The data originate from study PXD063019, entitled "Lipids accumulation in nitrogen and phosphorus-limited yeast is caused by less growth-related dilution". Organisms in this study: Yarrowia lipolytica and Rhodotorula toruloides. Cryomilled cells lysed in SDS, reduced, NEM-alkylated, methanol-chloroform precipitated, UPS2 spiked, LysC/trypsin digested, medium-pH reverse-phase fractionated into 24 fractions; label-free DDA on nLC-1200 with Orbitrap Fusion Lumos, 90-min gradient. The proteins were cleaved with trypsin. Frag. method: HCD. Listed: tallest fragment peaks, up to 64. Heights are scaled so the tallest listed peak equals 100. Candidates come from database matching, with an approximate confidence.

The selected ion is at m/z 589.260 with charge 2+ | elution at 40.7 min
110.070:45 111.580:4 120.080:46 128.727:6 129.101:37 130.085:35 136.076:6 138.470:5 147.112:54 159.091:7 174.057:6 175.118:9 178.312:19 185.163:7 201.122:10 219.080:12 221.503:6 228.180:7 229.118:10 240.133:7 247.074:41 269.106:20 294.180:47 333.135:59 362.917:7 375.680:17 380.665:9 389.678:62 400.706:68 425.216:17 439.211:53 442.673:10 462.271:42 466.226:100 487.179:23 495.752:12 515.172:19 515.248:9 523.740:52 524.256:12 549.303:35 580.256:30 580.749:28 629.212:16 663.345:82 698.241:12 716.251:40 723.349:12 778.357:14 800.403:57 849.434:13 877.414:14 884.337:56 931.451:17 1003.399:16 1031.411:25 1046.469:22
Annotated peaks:
y1 +K	147.112
y2 +F	294.180
y4 +PA	462.271
y5 +S	549.303
y6 +N	663.345
y7 +H	800.403
y7^2	400.706
y8 +M	931.451
y8^2	466.226
y9 +D	1046.469
y9^2	523.740
b2 +MD	247.074
b4 +MH	515.172
b5 +N	629.212
b6 +S	716.251
b8 +PA	884.337
b8^2	442.673
b9 +F	1031.411
y1-H2O	129.101
y1-NH3	130.085
b6-H2O	698.241
a2	219.080
a4	487.179
precursor-H2O^2	580.256
precursor-NH3^2	580.749
MH internal	269.106
imm. H	110.070
imm. F	120.080
Best match: MDMHNSPAFK
Probability: 99%
Modified residues: none; Intensity explained: 71%; Bond coverage: 8 of 9; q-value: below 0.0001; Specificity: one end was not made by the enzyme; Order not shown by the fragments: P7-A8